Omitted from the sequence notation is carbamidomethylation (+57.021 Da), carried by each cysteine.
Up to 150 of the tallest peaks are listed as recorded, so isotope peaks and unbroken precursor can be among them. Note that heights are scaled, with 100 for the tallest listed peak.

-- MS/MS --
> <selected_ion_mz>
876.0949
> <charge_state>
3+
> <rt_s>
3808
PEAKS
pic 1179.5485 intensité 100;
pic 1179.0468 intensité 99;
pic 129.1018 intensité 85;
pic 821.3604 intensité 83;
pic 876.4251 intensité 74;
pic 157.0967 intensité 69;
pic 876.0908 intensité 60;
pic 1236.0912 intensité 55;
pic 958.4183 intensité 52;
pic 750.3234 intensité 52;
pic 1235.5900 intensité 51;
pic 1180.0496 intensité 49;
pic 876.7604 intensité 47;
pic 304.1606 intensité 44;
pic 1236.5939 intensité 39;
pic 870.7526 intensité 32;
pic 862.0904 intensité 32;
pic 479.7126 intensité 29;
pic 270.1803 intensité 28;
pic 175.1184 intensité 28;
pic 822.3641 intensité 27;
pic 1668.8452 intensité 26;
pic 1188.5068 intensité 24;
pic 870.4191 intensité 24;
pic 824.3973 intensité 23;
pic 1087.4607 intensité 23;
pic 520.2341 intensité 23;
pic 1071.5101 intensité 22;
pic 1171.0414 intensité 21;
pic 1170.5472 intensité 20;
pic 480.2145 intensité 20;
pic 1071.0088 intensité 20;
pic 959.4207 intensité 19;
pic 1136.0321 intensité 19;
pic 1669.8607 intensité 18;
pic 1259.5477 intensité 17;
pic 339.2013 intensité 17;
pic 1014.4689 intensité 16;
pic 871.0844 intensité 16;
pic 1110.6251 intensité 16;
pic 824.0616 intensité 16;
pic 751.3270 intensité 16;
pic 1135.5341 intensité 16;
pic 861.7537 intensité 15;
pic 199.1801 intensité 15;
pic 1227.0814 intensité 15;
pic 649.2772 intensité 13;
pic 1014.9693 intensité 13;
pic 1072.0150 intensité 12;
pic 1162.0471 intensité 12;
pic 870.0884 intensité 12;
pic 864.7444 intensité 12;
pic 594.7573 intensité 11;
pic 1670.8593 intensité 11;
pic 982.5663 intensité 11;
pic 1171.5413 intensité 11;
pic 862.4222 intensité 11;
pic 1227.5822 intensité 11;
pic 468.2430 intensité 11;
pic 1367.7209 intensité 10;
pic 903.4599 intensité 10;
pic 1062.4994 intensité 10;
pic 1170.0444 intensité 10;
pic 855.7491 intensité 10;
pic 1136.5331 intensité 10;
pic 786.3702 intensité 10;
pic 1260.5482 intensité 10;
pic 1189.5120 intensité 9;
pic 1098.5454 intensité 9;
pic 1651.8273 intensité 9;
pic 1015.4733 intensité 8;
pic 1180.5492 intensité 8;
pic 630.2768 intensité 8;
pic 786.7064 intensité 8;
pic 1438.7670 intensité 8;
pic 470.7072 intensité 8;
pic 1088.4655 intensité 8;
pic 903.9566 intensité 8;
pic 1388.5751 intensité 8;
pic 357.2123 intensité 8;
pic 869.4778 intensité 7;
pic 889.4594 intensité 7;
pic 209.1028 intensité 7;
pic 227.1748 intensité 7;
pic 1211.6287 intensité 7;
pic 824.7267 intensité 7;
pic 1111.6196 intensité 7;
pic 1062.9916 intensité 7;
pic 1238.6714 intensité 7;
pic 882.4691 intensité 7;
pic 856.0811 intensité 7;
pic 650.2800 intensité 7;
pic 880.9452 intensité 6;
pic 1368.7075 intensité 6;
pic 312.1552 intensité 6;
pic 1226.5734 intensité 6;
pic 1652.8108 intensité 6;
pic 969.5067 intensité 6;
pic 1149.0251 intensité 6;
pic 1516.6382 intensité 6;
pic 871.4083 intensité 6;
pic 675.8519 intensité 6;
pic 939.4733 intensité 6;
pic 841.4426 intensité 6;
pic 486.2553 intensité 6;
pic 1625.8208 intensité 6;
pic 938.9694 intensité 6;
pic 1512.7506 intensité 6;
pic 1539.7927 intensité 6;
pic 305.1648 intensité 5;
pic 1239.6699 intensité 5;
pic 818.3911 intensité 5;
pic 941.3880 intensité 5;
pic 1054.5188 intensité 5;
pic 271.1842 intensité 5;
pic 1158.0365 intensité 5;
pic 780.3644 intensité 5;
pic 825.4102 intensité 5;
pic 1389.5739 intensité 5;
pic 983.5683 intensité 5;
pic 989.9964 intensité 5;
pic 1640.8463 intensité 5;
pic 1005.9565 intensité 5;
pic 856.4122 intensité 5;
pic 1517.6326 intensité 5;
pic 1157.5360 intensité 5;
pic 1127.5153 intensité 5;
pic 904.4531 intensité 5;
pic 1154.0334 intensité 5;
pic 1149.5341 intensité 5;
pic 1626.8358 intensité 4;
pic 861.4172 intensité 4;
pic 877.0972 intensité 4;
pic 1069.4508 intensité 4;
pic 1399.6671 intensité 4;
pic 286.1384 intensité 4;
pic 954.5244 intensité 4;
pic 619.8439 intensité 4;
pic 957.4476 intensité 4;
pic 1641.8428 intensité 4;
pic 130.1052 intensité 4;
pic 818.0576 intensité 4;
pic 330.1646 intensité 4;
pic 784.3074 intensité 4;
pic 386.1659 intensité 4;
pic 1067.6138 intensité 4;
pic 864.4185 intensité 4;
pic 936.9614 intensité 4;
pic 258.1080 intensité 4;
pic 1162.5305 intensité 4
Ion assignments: [(175.1184, "y_1 +R"), (304.1606, "y_2 +E"), (520.2341, "y_4 +SE"), (649.2772, "y_5 +E"), (750.3234, "y_6 +T"), (821.3604, "y_7 +A"), (958.4183, "y_8 +H"), (479.7126, "y_8^2+"), (1087.4607, "y_9 +E"), (1188.5068, "y_10 +T"), (594.7573, "y_10^2+"), (1259.5477, "y_11 +A"), (630.2768, "y_11^2+"), (1388.5751, "y_12 +E"), (1516.6382, "y_13 +Q"), (957.4476, "y_16^2+ +RLQ"), (1014.4689, "y_17^2+ +N"), (1071.0088, "y_18^2+ +I"), (1135.5341, "y_19^2+ +E"), (1179.0468, "y_20^2+ +S"), (786.3702, "y_20^3+"), (1235.5900, "y_21^2+ +I"), (824.0616, "y_21^3+"), (157.0967, "b_1 +[Carbamyl]-I"), (270.1803, "b_2 +I"), (357.2123, "b_3 +S"), (486.2553, "b_4 +E"), (869.4778, "b_7 +INR"), (982.5663, "b_8 +L"), (1110.6251, "b_9 +Q"), (1238.6714, "b_10 +Q"), (619.8439, "b_10^2+"), (1367.7209, "b_11 +E"), (1438.7670, "b_12 +A"), (1668.8452, "b_14 +TE"), (903.4599, "b_15^2+ +H"), (938.9694, "b_16^2+ +A"), (1162.0471, "b_20^2+"), (1226.5734, "b_21^2+ +E"), (941.3880, "y_8-NH3"), (470.7072, "y_8-H2O^2+"), (1069.4508, "y_9-H2O"), (1005.9565, "y_17-NH3^2+"), (1062.4994, "y_18-NH3^2+"), (1170.0444, "y_20-H2O^2+"), (1227.0814, "y_21-NH3^2+"), (339.2013, "b_3-H2O"), (468.2430, "b_4-H2O"), (675.8519, "b_11-NH3^2+"), (1651.8273, "b_14-NH3"), (129.1018, "a_1"), (1640.8463, "a_14"), (870.0884, "precursor-H2O^3+"), (870.4191, "precursor-NH3^3+"), (876.0908, "precursor^3+"), (209.1028, "int(HA)"), (258.1080, "int(QE)"), (312.1552, "int(ISE-H2O)"), (330.1646, "int(ISE)"), (386.1659, "int(QQE)"), (130.1052, "a_1 13C"), (271.1842, "b_2 13C"), (305.1648, "y_2 13C"), (480.2145, "y_8^2+ 13C"), (650.2800, "y_5 13C"), (751.3270, "y_6 13C"), (786.7064, "y_20^3+ 13C"), (822.3641, "y_7 13C"), (824.3973, "y_21^3+ 13C"), (824.7267, "y_21^3+ 13C2"), (870.7526, "precursor-NH3^3+ 13C"), (871.0844, "precursor-NH3^3+ 13C2"), (876.4251, "precursor^3+ 13C"), (876.7604, "precursor^3+ 13C2"), (877.0972, "precursor^3+ 13C3"), (903.9566, "b_15^2+ 13C"), (904.4531, "b_15^2+ 13C2"), (939.4733, "b_16^2+ 13C"), (959.4207, "y_8 13C"), (983.5683, "b_8 13C"), (1014.9693, "y_17^2+ 13C"), (1015.4733, "y_17^2+ 13C2"), (1062.9916, "y_18-NH3^2+ 13C"), (1071.5101, "y_18^2+ 13C"), (1072.0150, "y_18^2+ 13C2"), (1088.4655, "y_9 13C"), (1111.6196, "b_9 13C"), (1136.0321, "y_19^2+ 13C"), (1136.5331, "y_19^2+ 13C2"), (1170.5472, "y_20-H2O^2+ 13C"), (1171.0414, "y_20-H2O^2+ 13C2"), (1171.5413, "y_20-H2O^2+ 13C3"), (1179.5485, "y_20^2+ 13C"), (1180.0496, "y_20^2+ 13C2"), (1180.5492, "y_20^2+ 13C3"), (1189.5120, "y_10 13C"), (1227.5822, "y_21-NH3^2+ 13C"), (1236.0912, "y_21^2+ 13C"), (1236.5939, "y_21^2+ 13C2"), (1239.6699, "b_10 13C"), (1260.5482, "y_11 13C"), (1389.5739, "y_12 13C"), (1517.6326, "y_13 13C"), (1641.8428, "a_14 13C"), (1669.8607, "b_14 13C"), (1670.8593, "b_14 13C2")]
Proposed sequence: [Carbamyl]-IISEINRLQQEATEHATESEER
P(correct): 99%
Modified residues: carbamylation on the N-terminus
Molecular formula: C107H176N34O43
Monoisotopic mass: 2625.2631 Da
Mass error: -0.1 ppm
Matched intensity: 87%
Bond coverage: 20 of 21
Organism: Homo sapiens
Measured neutral mass: 2625.263 Da

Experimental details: The biological source of the sample is Homo sapiens. Sample details: clinical group: histologically normal; time: fetal; material: testis; extract: basic reversed-phase peptide fractionation; method: basic reversed-phase fractionation, LTQ Orbitrap Elite; fraction: 04. The proteins had been digested by trypsin. Which fragmentation method? HCD.